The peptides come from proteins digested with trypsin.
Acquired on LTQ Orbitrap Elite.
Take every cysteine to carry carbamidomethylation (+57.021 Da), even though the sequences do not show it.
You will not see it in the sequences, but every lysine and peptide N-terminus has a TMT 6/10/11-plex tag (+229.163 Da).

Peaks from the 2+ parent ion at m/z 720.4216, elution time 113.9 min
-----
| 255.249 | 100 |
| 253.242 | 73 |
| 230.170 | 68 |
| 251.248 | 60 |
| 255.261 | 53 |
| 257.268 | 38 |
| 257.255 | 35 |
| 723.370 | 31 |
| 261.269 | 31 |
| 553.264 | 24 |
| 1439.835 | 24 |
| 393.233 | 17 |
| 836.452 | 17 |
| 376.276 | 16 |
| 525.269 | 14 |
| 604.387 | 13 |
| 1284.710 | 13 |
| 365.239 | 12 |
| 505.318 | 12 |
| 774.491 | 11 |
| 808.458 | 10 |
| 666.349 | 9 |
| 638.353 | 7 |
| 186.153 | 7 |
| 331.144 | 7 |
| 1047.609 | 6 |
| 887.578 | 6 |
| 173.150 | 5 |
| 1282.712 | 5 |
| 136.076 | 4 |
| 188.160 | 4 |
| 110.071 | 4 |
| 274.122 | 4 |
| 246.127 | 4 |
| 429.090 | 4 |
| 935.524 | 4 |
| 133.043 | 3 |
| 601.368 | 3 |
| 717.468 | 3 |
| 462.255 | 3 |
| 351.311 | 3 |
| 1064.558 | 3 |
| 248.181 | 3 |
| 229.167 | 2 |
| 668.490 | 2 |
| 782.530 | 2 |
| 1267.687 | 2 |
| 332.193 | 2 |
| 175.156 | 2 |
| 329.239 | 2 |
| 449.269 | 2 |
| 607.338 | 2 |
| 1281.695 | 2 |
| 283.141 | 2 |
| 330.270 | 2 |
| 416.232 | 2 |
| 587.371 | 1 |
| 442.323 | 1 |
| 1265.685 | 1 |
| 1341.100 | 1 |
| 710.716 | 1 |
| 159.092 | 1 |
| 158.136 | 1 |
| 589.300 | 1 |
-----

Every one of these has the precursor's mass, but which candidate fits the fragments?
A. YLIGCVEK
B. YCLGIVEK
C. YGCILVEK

Answer: B
Count of matched b and y ions: 8 for A, 14 for B and 10 for C.

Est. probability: 0.99
Assignments: 230.17: whole tag | 723.37: b4 | 553.26: b2 | 1439.84: precursor | 393.23: b1 | 836.45: b5 | 376.28: y1 | 525.27: a2 | 604.39: y3 | 365.24: a1 | 505.32: y2 | 774.49: y5 | 808.46: a5 | 666.35: b3 | 638.35: a3 | 331.14: internal CLG | 1047.61: y7 | 887.58: y6 | 136.08: Y immonium | 935.52: b6 | 133.04: C(cam) immonium | 717.47: y4 | 1064.56: b7